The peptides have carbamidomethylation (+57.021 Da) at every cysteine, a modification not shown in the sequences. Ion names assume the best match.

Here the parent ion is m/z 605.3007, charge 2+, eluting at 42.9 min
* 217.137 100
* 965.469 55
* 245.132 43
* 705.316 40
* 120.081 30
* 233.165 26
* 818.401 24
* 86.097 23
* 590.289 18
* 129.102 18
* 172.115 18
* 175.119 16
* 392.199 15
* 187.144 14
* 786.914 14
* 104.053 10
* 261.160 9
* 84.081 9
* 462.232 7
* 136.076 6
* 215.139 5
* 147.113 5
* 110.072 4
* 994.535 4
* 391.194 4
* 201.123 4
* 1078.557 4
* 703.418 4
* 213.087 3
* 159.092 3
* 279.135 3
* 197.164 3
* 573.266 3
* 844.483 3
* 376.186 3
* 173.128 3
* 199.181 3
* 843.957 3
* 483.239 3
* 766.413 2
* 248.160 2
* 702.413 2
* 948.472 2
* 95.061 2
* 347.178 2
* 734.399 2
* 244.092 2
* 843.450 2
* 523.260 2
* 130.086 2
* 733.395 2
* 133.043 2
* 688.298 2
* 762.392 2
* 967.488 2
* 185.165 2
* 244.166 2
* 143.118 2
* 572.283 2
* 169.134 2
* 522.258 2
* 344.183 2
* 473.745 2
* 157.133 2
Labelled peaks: [(175.119, "y1 +R"), (391.194, "y3 +TD"), (462.232, "y4 +A"), (590.289, "y5 +Q"), (705.316, "y6 +D"), (818.401, "y7 +I"), (965.469, "y8 +F"), (483.239, "y8(2+)"), (1078.557, "y9 +I"), (245.132, "b2 +MI"), (392.199, "b3 +F"), (572.283, "y5-H2O"), (573.266, "y5-NH3"), (217.137, "a2"), (233.165, "internal IF-CO"), (244.092, "internal DQ"), (261.160, "internal IF"), (376.186, "internal FID"), (86.097, "imm L/I"), (104.053, "imm M"), (120.081, "imm F")]
Best candidate: MIFIDQATDR - confident, 99%
Precursor mass error: +0.7 ppm | Intensity explained: 72% | Backbone bonds with an ion: 8 of 9 | Protein: Fatty acid synthase (PSYICH_LOCUS3221, A0A9P0G9W7) | Protein positions: 1312-1321 | Observed mass: 1208.587 Da | Order taken from the database: T8-D9

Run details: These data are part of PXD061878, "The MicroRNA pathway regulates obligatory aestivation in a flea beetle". In terms of species, the sample is from Psylliodes chrysocephalus. The sample: material: whole body, adult females (pool of 4). Digest: trypsin. MS/MS on Q Exactive, fragmentation by HCD.